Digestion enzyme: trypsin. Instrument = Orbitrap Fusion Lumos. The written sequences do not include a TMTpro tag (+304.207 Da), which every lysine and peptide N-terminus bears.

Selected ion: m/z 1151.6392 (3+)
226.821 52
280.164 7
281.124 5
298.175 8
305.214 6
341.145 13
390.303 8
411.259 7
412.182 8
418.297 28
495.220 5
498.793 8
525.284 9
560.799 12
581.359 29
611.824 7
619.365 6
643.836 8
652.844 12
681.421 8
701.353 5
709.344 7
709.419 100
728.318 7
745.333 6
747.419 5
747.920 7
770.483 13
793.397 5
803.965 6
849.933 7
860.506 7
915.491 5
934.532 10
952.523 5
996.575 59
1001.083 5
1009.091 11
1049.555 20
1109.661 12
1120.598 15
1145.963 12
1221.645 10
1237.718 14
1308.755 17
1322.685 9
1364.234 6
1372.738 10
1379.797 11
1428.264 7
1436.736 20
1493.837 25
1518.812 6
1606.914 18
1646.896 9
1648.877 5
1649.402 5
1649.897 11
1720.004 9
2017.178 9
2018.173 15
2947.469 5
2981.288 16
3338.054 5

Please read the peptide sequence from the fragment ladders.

Neutral mass 3451.896 Da (precursor m/z 1151.6392, 3+).

Stepping through the y ions from the C-terminus, beginning from water plus a proton (19.018):
y(n) 770.483: +751.465 = an unresolved gap
y(n) 996.575: +226.092 = possibly E + P
y(n) 1109.661: +113.086 = L/I
y(n) 1237.718: +128.057 = Q
y(n) 1308.755: +71.037 = A
y(n) 1379.797: +71.042 = A
y(n) 1493.837: +114.040 = N
y(n) 1606.914: +113.077 = L/I
y(n) 1720.004: +113.090 = L/I
y(n) 2017.178: +297.174 = an unresolved gap
Subtracting the last y ion from MH+: 1435.73 = an unresolved gap

The b-ion series, read from the N-terminus, with a start of 1.007 (one proton):
b1 418.297: +417.290 = L/I with the terminal +304.21
b2 581.359: +163.062 = Y
b3 709.419: +128.060 = Q
b5 934.532: +225.113 = possibly P + Q
b6 1049.555: +115.023 = D
b7 1120.598: +71.043 = A
b8 1221.645: +101.047 = T
b9 1322.685: +101.040 = T
b10 1436.736: +114.051 = N

Partial sequence: LYQ<gap 225.113>DATTN<gap 297.174>LLNAAQL<gap 226.092><gap 751.465>. L = Leu or Ile.

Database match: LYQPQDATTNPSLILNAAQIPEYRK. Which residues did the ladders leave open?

Gap 225.113 -> PQ (225.111)
Gap 297.174 -> PSL (297.169)
Gap 226.092 -> PE (226.095)
Gap 751.465 -> YRK(+304.21) (751.467)
Its calculated mass is 3451.896 Da, and the precursor gives 3451.896.

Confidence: 0.99
Peak identities: 280.164 (int. PSL-H2O), 298.175 (int. PSL), 305.214 (tag ion), 341.145 (int. PQD), 390.303 (a1), 411.259 (int. PSLI), 412.182 (int. PQDA), 418.297 (b1), 498.793 (y5++), 581.359 (b2), 619.365 (y7++), 681.421 (a3), 709.419 (b3), 747.419 (y10++), 747.920 (y10++ 13C), 770.483 (y3), 803.965 (y11++), 860.506 (y12++), 934.532 (b5), 996.575 (y5), 1009.091 (y15++), 1049.555 (b6), 1109.661 (y6), 1120.598 (b7), 1145.963 (prec-NH3+++), 1221.645 (b8), 1237.718 (y7), 1308.755 (y8), 1322.685 (b9), 1364.234 (y22-NH3++), 1372.738 (y22++), 1379.797 (y9), 1428.264 (y23-NH3++), 1436.736 (b10), 1493.837 (y10), 1606.914 (y11), 1720.004 (y12), 2017.178 (y15), 2018.173 (y15 13C)